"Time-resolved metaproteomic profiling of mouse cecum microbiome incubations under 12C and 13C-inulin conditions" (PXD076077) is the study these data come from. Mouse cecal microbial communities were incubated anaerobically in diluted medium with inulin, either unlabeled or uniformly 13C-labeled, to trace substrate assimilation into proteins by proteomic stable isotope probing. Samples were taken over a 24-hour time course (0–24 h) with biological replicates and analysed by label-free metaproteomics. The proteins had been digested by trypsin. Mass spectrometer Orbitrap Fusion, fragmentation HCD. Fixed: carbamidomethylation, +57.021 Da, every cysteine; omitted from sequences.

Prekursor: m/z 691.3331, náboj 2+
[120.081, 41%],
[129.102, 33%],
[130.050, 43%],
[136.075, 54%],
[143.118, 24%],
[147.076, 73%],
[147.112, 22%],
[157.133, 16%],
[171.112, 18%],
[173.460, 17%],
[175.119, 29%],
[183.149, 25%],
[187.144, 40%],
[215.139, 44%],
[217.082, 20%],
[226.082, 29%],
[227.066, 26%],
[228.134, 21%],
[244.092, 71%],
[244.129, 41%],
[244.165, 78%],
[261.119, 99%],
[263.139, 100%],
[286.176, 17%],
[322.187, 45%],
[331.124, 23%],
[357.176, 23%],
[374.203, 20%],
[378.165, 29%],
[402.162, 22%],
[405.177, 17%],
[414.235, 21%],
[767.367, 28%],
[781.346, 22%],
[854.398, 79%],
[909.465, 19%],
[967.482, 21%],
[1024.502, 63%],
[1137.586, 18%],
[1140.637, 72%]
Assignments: 147.076 (y1 +Q) | 261.119 (y2 +N) | 374.203 (y3 +L) | 909.465 (y8) | 217.082 (b2 +TD) | 331.124 (b3 +N) | 402.162 (b4 +A) | 130.050 (y1-NH3) | 244.092 (y2-NH3) | 357.176 (y3-NH3) | 286.176 (internal TAL) | 136.075 (imm. Y)
Candidates:
1. TDNAASYTALLNQ, 0.99
Mods: none; Elemental formula: C58H92N16O23; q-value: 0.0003; Measured neutral mass: 1380.652 Da; Order taken from the database: T1-D2, S6-L10
Further peaks fit a co-eluting peptide: SGVLGISGVSSDFR, charge 2, m/z 690.86; its peaks: 175.119 (y1) | 244.129 (b3) | 322.187 (y2) | 414.235 (b5) | 767.367 (y7) | 854.398 (y8) | 967.482 (y9) | 1024.502 (y10) | 1137.586 (y11)